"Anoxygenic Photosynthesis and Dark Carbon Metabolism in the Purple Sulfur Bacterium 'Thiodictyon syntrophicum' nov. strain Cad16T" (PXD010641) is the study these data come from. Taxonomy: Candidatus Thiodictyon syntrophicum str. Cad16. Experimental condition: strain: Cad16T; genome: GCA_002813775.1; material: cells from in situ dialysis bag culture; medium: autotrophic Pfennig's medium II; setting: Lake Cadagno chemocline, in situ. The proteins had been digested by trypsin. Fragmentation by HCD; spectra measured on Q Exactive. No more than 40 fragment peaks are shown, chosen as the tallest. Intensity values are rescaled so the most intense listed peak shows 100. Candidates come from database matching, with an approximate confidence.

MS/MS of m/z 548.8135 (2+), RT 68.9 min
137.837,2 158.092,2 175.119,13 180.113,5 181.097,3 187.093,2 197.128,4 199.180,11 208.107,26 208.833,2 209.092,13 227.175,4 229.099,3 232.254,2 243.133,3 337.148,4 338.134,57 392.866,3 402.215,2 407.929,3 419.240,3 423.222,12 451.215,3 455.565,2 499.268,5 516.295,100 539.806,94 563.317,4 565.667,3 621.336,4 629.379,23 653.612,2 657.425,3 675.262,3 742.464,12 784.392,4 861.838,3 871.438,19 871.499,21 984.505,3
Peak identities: 175.12 y1; 419.24 y3; 516.30 y4; 629.38 y5; 742.46 y6; 871.50 y7; 158.09 y1-NH3; 402.22 y3-NH3; 499.27 y4-NH3; 208.11 b2-H2O; 209.09 b2-NH3; 337.15 b3-H2O; 338.13 b3-NH3; 451.22 b4-NH3; 563.32 b5-H2O; 539.81 prec-H2O²⁺; 199.18 internal LI-CO; 227.18 internal LI; 229.10 internal PM; 243.13 internal EL
Ranking:
  QPELIPMLR	near certain, 99%
PTMs: none | Monoisotopic mass: 1095.6111 Da | Cleavages seen: 6 of 8 | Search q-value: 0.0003